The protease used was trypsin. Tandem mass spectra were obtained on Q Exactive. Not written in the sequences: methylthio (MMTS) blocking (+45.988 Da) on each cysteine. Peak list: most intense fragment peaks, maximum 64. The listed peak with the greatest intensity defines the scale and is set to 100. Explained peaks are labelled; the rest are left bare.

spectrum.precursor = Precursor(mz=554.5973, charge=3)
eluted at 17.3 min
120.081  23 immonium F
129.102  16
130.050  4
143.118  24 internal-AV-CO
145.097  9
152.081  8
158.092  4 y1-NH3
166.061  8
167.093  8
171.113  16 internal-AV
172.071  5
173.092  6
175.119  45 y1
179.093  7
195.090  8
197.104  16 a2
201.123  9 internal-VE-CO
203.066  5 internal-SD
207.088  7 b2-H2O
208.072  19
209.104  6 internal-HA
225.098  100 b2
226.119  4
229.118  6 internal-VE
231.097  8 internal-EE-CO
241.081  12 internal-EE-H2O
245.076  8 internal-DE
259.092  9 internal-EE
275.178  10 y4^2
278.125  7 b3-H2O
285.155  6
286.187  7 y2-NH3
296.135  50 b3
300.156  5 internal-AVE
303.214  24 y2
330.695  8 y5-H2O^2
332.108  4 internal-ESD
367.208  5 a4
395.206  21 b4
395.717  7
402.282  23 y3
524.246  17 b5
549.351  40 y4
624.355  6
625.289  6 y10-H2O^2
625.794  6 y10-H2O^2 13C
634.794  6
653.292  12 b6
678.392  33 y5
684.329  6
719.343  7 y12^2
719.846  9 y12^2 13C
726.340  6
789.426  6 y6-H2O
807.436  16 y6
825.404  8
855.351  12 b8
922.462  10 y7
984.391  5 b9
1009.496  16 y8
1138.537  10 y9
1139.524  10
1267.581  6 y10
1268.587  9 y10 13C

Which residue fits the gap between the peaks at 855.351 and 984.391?
The residue mass of glutamate (E) is 129.043, which matches the gap of 129.040.

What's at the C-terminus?
Arginine, symbol R.

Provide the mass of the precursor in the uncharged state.
The expression (m/z − 1.00728) × 3 evaluates to 1660.770 Da.

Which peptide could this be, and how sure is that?
SHAVEESDEEFVKR
Reliability: confident, 99%
Alternatives: nothing close

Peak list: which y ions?
y1, y2, y3, y4, y5, y6, y7, y8, y9, y10 and y12.

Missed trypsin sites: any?
1 missed, following K13.

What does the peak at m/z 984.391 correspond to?
That's b9 at m/z 984.391, in other words the first 9 residues (SHAVEESDE), charge 1+.

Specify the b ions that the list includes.
b2, b3, b4, b5, b6, b8 and b9.